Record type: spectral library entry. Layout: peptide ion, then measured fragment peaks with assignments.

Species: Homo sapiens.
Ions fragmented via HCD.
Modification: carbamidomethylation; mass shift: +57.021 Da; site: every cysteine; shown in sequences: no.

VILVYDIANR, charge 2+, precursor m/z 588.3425
110.07(1.5)
111.06(1.4)
119.08(1.4)
120.08(2.1)
129.10(3.4)
136.08(14.3) [immonium Y]
147.11(1.3)
175.12(11.9) [y1]
185.16(100.0) [a2]
195.08(1.9)
199.18(2.7) [internal IL-CO]
201.12(1.5)
213.16(79.8) [b2]
213.99(5.6)
227.18(5.9) [internal IL]
228.13(1.7)
230.11(1.3)
235.92(1.5)
242.15(1.5)
244.09(2.5)
249.16(7.7)
251.15(1.3)
255.02(1.6)
261.16(1.3)
263.14(2.5) [internal VY]
272.13(2.2) [y2-NH3]
277.15(1.5)
281.22(3.0)
284.01(2.6)
287.47(1.6)
296.15(2.4)
297.15(6.2)
298.15(1.8)
308.13(1.3)
312.23(2.3)
324.14(3.0)
325.15(10.7)
326.24(30.7) [b3]
328.32(1.4)
343.17(2.1) [y3-NH3]
345.22(2.4)
358.14(2.3)
360.20(8.0) [y3]
376.22(1.9) [internal LVY]
397.32(2.2)
438.79(1.5)
455.97(1.7)
456.26(3.5) [y4-NH3]
473.28(45.5) [y4]
513.27(2.7)
634.29(2.5)
690.34(2.5)
747.36(3.0)
751.37(67.6) [y6]
786.38(2.0)
787.37(2.3)
804.39(3.5)
844.88(1.7)
850.44(32.8) [y7]
886.44(2.1)
903.46(3.3)
945.54(2.0)
963.52(49.0) [y8]
1131.29(2.0)
How sure: confident

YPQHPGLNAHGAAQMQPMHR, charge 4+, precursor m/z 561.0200
110.07(9.9) [immonium H]
136.08(15.9) [immonium Y]
171.15(3.4)
175.12(11.6) [y1]
200.10(2.7) [internal AQ]
226.12(3.9) [internal PQ]
233.13(2.8) [a2]
249.10(3.0)
260.11(2.9) [internal QM]
270.64(13.6) [y4++]
288.20(9.5)
312.18(6.2) [y2]
326.16(3.8) [y5-NH3++]
363.18(3.2) [internal PQH]
371.17(3.1) [b3-H2O]
438.88(3.4) [b13+++]
443.22(7.5) [y3]
444.56(3.8)
472.24(5.2)
481.57(4.3) [b14+++]
494.24(2.5)
498.25(4.9) [a4]
523.24(3.7) [y4-NH3]
526.20(6.2)
526.24(6.6) [b4]
527.76(2.5)
540.27(100.0) [y4]
544.28(2.4)
558.77(2.5)
572.61(3.1) [y16+++]
576.29(2.3)
583.28(3.4)
584.80(2.6)
586.78(3.7) [b11++]
590.30(3.0) [internal PGLNAH]
622.30(9.6) [b12++]
640.32(7.5)
643.82(2.4)
649.31(2.3) [b13-NH3++]
650.31(2.5)
651.30(8.9) [y5-NH3]
657.82(18.8) [b13++]
659.33(2.4)
666.33(11.7)
668.33(9.9) [y5]
673.30(2.4)
686.34(7.1)
706.34(2.5)
707.85(4.0)
713.34(5.5) [b14-NH3++]
721.85(44.8) [b14++]
753.32(2.6)
753.83(4.1)
782.35(3.1)
787.37(7.9) [b15++]
788.33(5.4)
789.40(3.4)
799.37(4.7) [y6]
850.40(2.7)
851.39(2.7) [b16++]
858.42(4.8) [y16++]
917.45(5.6)
954.35(2.4)
978.48(2.7) [b9]
How sure: confident

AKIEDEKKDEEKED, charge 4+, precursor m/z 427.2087
129.10(100.0)
130.09(2.5)
134.04(11.3) [y1]
147.11(4.2)
155.12(2.7)
173.13(4.6)
175.12(3.2)
183.11(4.3) [b2-NH3]
200.14(13.8) [b2]
215.14(9.2) [internal IE-CO]
230.11(2.7)
240.13(5.3)
242.13(3.4)
243.13(5.5) [internal IE]
245.08(8.9) [y2-H2O]
300.66(2.8)
313.22(4.0) [b3]
339.50(3.5)
358.16(3.7) [internal IED]
371.84(7.8)
377.84(67.8)
383.85(23.6) [y9+++]
391.18(5.2) [y3]
405.19(3.8)
405.45(2.7)
409.45(4.6) [y13++++]
409.70(2.8) [y13++++ M+1]
411.70(3.8)
413.21(17.1)
418.20(2.7)
419.21(10.0)
422.19(3.2) [y10+++]
422.71(7.6) [precursor-H2O++++]
422.95(8.4) [precursor-NH3++++]
446.70(3.9) [y7++]
459.20(4.8)
465.20(3.1) [y11+++]
486.26(5.1) [internal KIED]
491.23(2.4)
496.89(2.5)
500.24(2.6)
502.22(3.3) [y4-H2O]
502.90(30.3) [y12+++]
510.75(8.0) [y8++]
520.22(3.4) [y4]
539.59(3.9)
539.92(6.7)
540.26(9.2) [b5-NH3]
545.60(14.7) [y13+++]
557.29(20.4) [b5]
557.75(2.4)
566.26(8.6) [y9-H2O++]
575.27(6.6) [y9++]
600.31(5.1)
621.77(2.4)
623.77(2.6) [y10-H2O++]
630.78(2.8)
631.26(3.6) [y5-H2O]
632.78(16.0) [y10++]
649.26(3.8) [y5]
688.29(7.6) [y11-H2O++]
697.30(21.2) [y11++]
753.83(3.1)
764.28(3.1)
How sure: confident